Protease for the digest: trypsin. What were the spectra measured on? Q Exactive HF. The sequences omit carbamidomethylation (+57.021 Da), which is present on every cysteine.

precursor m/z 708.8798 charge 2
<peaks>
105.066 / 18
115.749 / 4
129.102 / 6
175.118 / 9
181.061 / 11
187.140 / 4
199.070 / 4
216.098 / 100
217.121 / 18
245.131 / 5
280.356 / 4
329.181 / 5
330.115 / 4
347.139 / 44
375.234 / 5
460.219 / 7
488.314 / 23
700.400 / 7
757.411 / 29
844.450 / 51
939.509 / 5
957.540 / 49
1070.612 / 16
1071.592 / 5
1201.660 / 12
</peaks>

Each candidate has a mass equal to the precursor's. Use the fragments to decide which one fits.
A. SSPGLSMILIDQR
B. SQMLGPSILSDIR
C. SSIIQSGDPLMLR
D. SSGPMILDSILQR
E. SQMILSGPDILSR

Choice E, SQMILSGPDILSR.

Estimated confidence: 99%
Explained peaks:
175.118,y1
375.234,y3
488.314,y4
700.400,y6
757.411,y7
844.450,y8
957.540,y9
1070.612,y10
1201.660,y11
216.098,b2
347.139,b3
460.219,b4
939.509,y9-H2O
199.070,b2-NH3
330.115,b3-NH3
245.131,int. MI